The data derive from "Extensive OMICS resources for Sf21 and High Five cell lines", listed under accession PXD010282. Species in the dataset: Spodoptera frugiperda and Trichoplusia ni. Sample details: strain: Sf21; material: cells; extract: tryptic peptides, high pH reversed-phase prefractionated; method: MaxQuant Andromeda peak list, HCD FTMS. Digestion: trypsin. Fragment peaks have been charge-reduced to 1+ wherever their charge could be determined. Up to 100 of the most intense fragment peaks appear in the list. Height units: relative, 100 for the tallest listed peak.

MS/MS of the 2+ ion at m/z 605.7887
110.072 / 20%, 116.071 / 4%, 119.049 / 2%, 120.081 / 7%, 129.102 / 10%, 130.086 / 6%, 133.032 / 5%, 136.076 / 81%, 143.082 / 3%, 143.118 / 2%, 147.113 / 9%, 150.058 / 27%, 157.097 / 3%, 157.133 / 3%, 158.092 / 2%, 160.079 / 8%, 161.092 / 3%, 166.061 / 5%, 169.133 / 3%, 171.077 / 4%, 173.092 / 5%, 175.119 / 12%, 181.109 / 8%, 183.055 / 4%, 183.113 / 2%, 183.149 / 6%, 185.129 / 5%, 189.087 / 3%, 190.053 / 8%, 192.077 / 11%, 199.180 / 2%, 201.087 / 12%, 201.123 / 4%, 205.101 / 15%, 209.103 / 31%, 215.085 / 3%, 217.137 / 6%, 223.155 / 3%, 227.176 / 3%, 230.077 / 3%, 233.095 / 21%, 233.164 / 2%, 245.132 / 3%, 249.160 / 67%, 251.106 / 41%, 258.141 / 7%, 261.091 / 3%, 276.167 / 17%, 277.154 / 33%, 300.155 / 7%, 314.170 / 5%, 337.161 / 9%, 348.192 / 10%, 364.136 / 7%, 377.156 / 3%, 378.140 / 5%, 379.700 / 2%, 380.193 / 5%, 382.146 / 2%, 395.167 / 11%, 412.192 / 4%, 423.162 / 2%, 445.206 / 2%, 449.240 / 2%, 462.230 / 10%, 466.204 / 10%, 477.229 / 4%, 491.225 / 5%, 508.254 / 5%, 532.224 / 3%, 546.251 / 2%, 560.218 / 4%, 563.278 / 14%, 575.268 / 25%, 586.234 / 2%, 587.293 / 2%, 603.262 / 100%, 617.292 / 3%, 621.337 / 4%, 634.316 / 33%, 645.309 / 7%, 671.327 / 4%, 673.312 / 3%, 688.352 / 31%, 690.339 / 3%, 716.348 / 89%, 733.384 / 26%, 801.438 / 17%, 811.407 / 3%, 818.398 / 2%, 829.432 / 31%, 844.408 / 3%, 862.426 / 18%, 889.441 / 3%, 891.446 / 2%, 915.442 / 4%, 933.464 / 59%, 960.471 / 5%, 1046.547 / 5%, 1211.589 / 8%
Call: AHQEHIIMTM (0.99)
Mods: none
Chemical formula: C51H83N15O15S2
Error: -0.5 ppm
Explained intensity: 43%
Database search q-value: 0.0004
Observed mass: 1209.563 Da
Order not fixed by the main ion series: A1-H2
Peak annotations: 150.058 is y1 +M | 251.106 is y2 +T | 382.146 is y3 +M | 209.103 is b2 +AH | 337.161 is b3 +Q | 466.204 is b4 +E | 603.262 is b5 +H | 716.348 is b6 +I | 829.432 is b7 +I | 960.471 is b8 +M | 233.095 is y2-H2O | 364.136 is y3-H2O | 586.234 is b5-NH3 | 181.109 is a2 | 575.268 is a5 | 688.352 is a6 | 801.438 is a7 | 377.156 is int HQE-H2O | 380.193 is int EHI | 395.167 is int HQE | 508.254 is int QEHI | 532.224 is int HQEH | 110.072 is imm H